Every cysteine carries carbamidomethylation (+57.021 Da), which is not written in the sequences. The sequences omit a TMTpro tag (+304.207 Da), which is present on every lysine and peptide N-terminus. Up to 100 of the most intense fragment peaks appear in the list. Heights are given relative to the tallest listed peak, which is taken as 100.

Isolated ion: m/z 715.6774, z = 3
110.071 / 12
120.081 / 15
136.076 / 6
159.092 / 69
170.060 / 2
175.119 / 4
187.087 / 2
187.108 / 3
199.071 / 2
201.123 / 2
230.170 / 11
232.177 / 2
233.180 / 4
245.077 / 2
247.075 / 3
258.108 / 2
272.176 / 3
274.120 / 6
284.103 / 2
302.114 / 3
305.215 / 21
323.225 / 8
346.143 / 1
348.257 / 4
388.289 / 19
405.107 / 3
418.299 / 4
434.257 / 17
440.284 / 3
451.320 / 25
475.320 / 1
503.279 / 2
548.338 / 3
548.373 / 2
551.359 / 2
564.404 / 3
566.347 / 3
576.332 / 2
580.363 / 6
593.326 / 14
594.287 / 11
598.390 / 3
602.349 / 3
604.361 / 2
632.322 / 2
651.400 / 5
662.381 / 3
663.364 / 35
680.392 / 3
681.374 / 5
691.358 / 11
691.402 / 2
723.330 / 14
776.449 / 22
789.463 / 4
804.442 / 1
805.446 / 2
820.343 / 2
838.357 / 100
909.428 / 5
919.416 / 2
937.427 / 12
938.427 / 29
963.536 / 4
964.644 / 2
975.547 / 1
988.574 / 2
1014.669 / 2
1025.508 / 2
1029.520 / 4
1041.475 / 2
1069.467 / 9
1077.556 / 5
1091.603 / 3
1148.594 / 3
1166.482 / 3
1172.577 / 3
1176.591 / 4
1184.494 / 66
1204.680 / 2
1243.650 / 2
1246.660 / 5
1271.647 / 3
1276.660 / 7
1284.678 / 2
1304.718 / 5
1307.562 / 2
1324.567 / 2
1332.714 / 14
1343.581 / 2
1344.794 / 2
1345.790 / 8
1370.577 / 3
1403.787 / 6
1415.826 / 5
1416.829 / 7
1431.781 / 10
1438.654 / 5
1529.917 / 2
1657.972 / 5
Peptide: unassigned
Measured neutral mass: 2144.010 Da

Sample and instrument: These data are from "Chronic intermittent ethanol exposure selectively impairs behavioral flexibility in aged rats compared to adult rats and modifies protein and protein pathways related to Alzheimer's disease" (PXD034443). Source organism: Rattus norvegicus. Recorded for this sample: material: hippocampus; time: young adult (8 weeks old at start); tmt mix: ethanol gavage and water gavage rats; fraction: 15. Protease for the digest: trypsin. Instrument: Q Exactive HF.